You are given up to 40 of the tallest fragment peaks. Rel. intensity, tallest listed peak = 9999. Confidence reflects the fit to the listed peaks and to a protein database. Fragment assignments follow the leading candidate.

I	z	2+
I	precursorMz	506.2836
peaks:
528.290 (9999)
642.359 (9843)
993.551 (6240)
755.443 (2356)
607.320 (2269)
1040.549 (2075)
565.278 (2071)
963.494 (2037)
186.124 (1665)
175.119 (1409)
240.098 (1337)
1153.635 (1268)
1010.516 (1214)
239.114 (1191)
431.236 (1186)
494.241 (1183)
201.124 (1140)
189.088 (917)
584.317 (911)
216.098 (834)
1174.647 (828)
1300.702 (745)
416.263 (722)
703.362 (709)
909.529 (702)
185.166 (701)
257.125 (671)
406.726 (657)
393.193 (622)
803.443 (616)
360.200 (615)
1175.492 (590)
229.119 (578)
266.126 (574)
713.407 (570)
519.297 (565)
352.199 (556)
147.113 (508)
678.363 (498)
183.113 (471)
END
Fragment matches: y1 = 175.12, b2-H2O = 239.11, b2-NH3 = 240.10, b2 = 257.13, b3-H2O = 352.20, y3 = 416.26, y5 = 642.36, y6 = 755.44
Leading candidate: QQLPEIQR (0.99)
Mods: none
Formula: C43H74N14O14
Calculated mass: 1010.5509 Da
Precursor error: +1.7 ppm
Matched intensity: 28%
Species: Mus musculus
Observed mass: 1010.553 Da

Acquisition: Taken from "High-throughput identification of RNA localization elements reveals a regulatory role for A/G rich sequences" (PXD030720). Sample from Mus musculus. Sample details: material: RNA pull-down eluate from differentiated neuronal cell lysate; extract: desthiobiotinylated RNA affinity purification. The proteins had been digested by trypsin. MS used: Q Exactive HF. Processing: isotope clusters collapsed and converted to charge 1; other peaks left as measured.